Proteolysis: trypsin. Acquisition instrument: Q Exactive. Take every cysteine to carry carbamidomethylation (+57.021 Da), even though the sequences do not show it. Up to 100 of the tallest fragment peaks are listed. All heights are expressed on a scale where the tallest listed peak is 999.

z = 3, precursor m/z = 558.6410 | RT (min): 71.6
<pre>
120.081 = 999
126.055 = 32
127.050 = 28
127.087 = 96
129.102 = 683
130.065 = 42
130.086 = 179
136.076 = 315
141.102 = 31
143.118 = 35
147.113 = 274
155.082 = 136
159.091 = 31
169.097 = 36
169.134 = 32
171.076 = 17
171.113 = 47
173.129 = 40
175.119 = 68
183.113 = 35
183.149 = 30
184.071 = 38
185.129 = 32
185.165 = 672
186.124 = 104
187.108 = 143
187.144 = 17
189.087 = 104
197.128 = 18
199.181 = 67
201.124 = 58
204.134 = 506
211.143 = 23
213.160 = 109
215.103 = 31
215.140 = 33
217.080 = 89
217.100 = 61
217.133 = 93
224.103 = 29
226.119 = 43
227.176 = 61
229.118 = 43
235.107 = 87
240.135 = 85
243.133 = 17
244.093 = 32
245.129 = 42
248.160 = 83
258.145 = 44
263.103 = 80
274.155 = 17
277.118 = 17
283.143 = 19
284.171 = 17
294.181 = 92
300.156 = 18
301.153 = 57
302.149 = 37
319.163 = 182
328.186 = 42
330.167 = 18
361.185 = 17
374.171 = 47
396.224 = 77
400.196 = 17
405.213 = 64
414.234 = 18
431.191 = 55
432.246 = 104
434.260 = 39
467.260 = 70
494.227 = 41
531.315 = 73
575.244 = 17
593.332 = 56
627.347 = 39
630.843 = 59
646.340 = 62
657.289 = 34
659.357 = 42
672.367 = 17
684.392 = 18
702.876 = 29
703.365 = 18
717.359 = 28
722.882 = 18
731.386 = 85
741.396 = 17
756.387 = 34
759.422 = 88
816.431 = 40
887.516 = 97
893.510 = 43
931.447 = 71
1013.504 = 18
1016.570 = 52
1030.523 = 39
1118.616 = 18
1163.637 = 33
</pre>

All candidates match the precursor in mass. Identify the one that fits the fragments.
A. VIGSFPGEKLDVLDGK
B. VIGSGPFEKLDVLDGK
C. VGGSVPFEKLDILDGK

B fits best. The b and y ion matches total 13 for A, 16 for B and 6 for C.

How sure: 99%
Peak assignments: 120.081 is immonium F | 127.087 is int GP-28 | 129.102 is y1-18 | 130.086 is y1-17 | 143.118 is int IG-28 | 147.113 is y1 | 155.082 is int GP | 171.113 is int IG | 185.165 is a2 | 186.124 is y2-18 | 187.108 is y2-17 | 201.124 is int LD-28 | 204.134 is y2 | 213.160 is b2 | 215.103 is int DV | 217.133 is int PF-28 | 229.118 is int LD | 240.135 is int EK-18 | 245.129 is int PF | 258.145 is int EK | 277.118 is int FE | 301.153 is y3-18 | 302.149 is int GPF | 319.163 is y3 | 328.186 is int LDV | 374.171 is int PFE | 396.224 is b5-18 | 405.213 is int FEK | 414.234 is b5 | 431.191 is int GPFE | 432.246 is y4 | 531.315 is y5 | 630.843 is y11^2+ | 646.340 is y6 | 659.357 is y12^2+ | 702.876 is y13^2+ | 731.386 is y14^2+ | 759.422 is y7 | 887.516 is y8 | 1016.570 is y9 | 1163.637 is y10